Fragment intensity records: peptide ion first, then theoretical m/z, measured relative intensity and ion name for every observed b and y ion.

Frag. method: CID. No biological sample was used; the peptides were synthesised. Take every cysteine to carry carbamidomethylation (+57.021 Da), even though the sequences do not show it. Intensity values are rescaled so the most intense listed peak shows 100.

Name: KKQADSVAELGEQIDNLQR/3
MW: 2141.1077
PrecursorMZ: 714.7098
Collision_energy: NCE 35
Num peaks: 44
257.197 2 b(2)
286.164 3 b(5)^2+
303.178 13 y(2)
379.711 2 y(6)^2+
385.256 10 b(3)
414.732 5 b(8)^2+
416.262 14 y(3)
443.741 6 y(7)^2+
456.293 38 b(4)
479.254 11 b(9)^2+
508.262 7 y(8)^2+
530.305 27 y(4)
535.796 28 b(10)^2+
536.773 12 y(9)^2+
564.306 14 b(11)^2+
571.320 9 b(5)
593.315 13 y(10)^2+
628.828 43 b(12)^2+
645.331 100 y(5)
657.836 12 y(11)^2+
658.352 14 b(6)
692.857 80 b(13)^2+
742.889 4 y(13)^2+
749.399 65 b(14)^2+
757.420 15 b(7)
758.416 63 y(6)
786.405 16 y(14)^2+
806.912 35 b(15)^2+
828.457 10 b(8)
843.918 3 y(15)^2+
863.934 9 b(16)^2+
886.474 33 y(7)
920.476 31 b(17)^2+
943.466 4 y(17)^2+
957.500 28 b(9)
984.505 53 b(18)^2+
1007.514 6 y(18)^2+
1015.517 18 y(8)
1070.584 18 b(10)
1072.538 48 y(9)
1127.605 7 b(11)
1185.622 14 y(10)
1256.648 4 b(12)
1314.665 2 y(11)

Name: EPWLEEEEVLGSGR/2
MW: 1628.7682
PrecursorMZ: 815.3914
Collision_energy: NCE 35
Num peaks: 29
232.140 5 y(2)
319.172 14 y(3)
359.198 2 y(7)^2+
376.194 94 y(4)
413.182 2 b(3)
423.719 1 y(8)^2+
488.241 4 y(9)^2+
489.278 99 y(5)
526.266 5 b(4)
552.762 2 y(10)^2+
588.346 38 y(6)
609.304 5 y(11)^2+
655.309 6 b(5)
702.344 35 y(12)^2+
717.389 31 y(7)
750.870 8 y(13)^2+
784.351 19 b(6)
846.432 44 y(8)
913.394 6 b(7)
975.474 95 y(9)
1042.436 5 b(8)
1104.517 100 y(10)
1141.505 13 b(9)
1217.601 25 y(11)
1254.589 16 b(10)
1311.610 7 b(11)
1398.642 3 b(12)
1403.680 6 y(12)
1455.664 1 b(13)

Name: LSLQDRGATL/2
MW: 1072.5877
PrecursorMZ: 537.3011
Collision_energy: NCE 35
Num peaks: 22
201.123 10 b(2)
233.150 38 y(2)
304.187 1 y(3)
314.207 3 b(3)
357.201 3 b(6)^2+
361.208 3 y(4)
380.701 4 y(7)^2+
421.230 10 b(8)^2+
437.243 95 y(8)^2+
442.266 18 b(4)
471.754 69 b(9)^2+
480.759 23 y(9)^2+
517.309 37 y(5)
557.293 11 b(5)
632.336 62 y(6)
713.394 21 b(6)
760.395 55 y(7)
770.416 5 b(7)
841.453 100 b(8)
873.479 41 y(8)
942.500 22 b(9)
960.511 16 y(9)

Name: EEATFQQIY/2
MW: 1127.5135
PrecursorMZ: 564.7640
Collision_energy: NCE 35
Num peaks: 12
182.081 38 y(1)
295.165 14 y(2)
330.130 4 b(3)
423.224 26 y(3)
431.177 7 b(4)
551.282 28 y(4)
578.246 13 b(5)
698.351 11 y(5)
706.304 28 b(6)
799.398 8 y(6)
834.363 33 b(7)
947.447 100 b(8)

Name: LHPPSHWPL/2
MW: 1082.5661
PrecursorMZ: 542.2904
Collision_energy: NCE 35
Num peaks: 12
223.132 4 b(4)^2+
229.155 12 y(2)
251.150 53 b(2)
415.234 4 y(3)
417.219 6 y(7)^2+
428.217 3 b(7)^2+
476.743 7 b(8)^2+
485.748 4 y(8)^2+
669.347 6 b(6)
736.378 2 y(6)
833.430 100 y(7)
855.426 18 b(7)

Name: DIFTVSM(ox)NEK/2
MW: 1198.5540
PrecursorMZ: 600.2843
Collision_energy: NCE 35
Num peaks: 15
229.118 8 b(2)
376.187 11 b(3)
390.198 6 y(3)
477.234 21 b(4)
486.229 78 y(8)^2+
537.234 12 y(4)
542.771 1 y(9)^2+
576.303 23 b(5)
624.266 100 y(5)
663.335 6 b(6)
723.334 26 y(6)
810.370 3 b(7)
824.382 37 y(7)
971.450 32 y(8)
1053.456 4 b(9)

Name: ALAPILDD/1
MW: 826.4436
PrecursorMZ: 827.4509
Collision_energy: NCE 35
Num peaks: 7
353.218 1 b(4)
362.156 3 y(3)
466.302 10 b(5)
572.293 100 y(5)
579.386 27 b(6)
643.330 26 y(6)
694.413 17 b(7)

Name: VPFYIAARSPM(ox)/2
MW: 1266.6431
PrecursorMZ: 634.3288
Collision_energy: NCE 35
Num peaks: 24
197.128 4 b(2)
263.106 15 y(2)
344.197 10 b(3)
350.138 16 y(3)
381.202 2 y(7)^2+
459.763 1 b(8)^2+
462.734 2 y(8)^2+
503.279 4 b(9)^2+
506.239 30 y(4)
507.260 30 b(4)
536.268 7 y(9)^2+
551.806 7 b(10)^2+
577.276 56 y(5)
584.795 65 y(10)^2+
620.344 32 b(5)
648.313 100 y(6)
691.381 22 b(6)
761.397 85 y(7)
762.419 37 b(7)
918.520 30 b(8)
924.461 44 y(8)
1005.552 29 b(9)
1071.529 30 y(9)
1168.582 2 y(10)